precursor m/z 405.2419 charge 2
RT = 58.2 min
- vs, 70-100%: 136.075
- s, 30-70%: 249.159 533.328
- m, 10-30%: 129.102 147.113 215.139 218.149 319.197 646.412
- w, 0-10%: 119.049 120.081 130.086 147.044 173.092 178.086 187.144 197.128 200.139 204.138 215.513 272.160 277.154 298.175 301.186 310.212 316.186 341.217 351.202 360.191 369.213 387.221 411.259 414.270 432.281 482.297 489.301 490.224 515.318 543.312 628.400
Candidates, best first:
1. YITLTAK [0.99]
Modifications: none
Formula: C38H64N8O11
Matched intensity: 91%
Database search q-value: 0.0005
Order not shown by the fragments: none
Ion assignments: Imm-Y = 136.075, a2 = 249.159, y5 = 533.328, y3 = 319.197, y2 = 218.149, y6 = 646.412, int(IT) = 215.139, y1 = 147.113, y1-H2O = 129.102, int(IT-CO) = 187.144, int(TLT-H2O) = 298.175, y4 = 432.281, int(TLT) = 316.186, b2 = 277.154, y5-H2O = 515.318, y1-NH3 = 130.086, y6-H2O = 628.400, y2-H2O = 200.139, y3-H2O = 301.186, int(TLTA) = 387.221, int(TA) = 173.092, int(IT-H2O) = 197.128, b3-H2O = 360.191, y4-H2O = 414.270

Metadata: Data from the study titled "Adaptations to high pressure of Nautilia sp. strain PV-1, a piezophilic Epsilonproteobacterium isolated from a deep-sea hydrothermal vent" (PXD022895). Species sampled: Nautilia sp. PV-1. Recorded for this sample: strain: PV-1; material: cells; genome: NZ_CP026530. Digest: trypsin. The instrument was Q Exactive HF.